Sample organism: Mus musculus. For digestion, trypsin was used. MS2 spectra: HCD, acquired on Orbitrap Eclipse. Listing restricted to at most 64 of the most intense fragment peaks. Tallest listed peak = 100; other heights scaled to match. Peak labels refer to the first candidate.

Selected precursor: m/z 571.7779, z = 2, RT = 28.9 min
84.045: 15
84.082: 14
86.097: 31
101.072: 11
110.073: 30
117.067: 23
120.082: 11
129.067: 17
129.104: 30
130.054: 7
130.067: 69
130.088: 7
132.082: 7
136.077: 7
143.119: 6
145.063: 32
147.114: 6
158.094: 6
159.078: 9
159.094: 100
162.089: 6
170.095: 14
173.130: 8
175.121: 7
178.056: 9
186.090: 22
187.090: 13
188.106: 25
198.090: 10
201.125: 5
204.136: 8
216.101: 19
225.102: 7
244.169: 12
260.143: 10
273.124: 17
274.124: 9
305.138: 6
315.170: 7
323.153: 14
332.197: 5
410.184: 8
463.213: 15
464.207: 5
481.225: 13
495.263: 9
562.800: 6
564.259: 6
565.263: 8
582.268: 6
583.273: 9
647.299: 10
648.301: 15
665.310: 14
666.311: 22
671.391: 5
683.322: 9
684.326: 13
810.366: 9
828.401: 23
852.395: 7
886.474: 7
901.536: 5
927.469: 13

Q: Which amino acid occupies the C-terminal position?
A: Lysine (K).

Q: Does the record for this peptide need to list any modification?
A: Yes, specifically carbamidomethylation on the N-terminus.

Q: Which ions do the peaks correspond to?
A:
147.114	y1
204.136	y2
332.197	y3
495.263	y4
828.401	y7
927.469	y8
145.063	b1
216.101	b2
315.170	b3
648.301	b6
129.104	y1-H2O
130.088	y1-NH3
198.090	b2-H2O
117.067	a1
188.106	a2
84.045	immonium E-H2O
84.082	immonium K-NH3
101.072	immonium Q
120.082	immonium F
136.077	immonium Y

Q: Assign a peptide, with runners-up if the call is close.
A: [Carbamidomethyl]-SAVGFEYQGK, high